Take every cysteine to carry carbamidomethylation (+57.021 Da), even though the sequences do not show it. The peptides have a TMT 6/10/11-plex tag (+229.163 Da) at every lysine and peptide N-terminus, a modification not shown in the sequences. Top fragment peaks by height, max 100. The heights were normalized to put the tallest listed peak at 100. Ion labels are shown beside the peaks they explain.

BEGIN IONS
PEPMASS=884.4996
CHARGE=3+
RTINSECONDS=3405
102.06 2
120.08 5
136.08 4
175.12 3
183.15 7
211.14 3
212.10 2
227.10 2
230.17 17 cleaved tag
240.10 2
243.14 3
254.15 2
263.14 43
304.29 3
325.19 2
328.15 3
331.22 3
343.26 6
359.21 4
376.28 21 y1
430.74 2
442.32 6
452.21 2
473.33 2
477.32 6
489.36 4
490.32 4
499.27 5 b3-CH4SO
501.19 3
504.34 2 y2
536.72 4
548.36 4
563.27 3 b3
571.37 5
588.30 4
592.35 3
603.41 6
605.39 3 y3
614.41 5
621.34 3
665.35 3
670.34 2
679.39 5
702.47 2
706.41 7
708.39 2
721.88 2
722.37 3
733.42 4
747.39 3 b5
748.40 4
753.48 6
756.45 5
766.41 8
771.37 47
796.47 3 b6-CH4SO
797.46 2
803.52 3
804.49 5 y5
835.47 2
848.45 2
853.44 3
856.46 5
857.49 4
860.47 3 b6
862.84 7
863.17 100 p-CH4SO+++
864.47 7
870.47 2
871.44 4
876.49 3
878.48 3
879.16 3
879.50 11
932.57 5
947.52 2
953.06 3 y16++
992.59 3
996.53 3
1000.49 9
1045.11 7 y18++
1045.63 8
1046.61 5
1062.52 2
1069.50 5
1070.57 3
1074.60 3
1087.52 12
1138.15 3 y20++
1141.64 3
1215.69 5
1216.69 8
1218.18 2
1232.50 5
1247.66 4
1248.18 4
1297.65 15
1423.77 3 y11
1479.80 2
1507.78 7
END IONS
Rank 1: M[Oxidation]ADAIILAIAGGQELLAQTQK, carrying a sodium ion in place of a proton (+21.982 Da) at an undetermined site 35%
Precursor neutral mass: 2650.477 Da

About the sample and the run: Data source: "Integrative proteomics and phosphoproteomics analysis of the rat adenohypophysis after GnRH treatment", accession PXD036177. In terms of species, the sample is from Rattus norvegicus. Sample details: material: adenohypophysis; multiplexed conditions: negative control and GnRH (gonadorelin) treated. The protease used was trypsin. Setup: Q Exactive HF, HCD.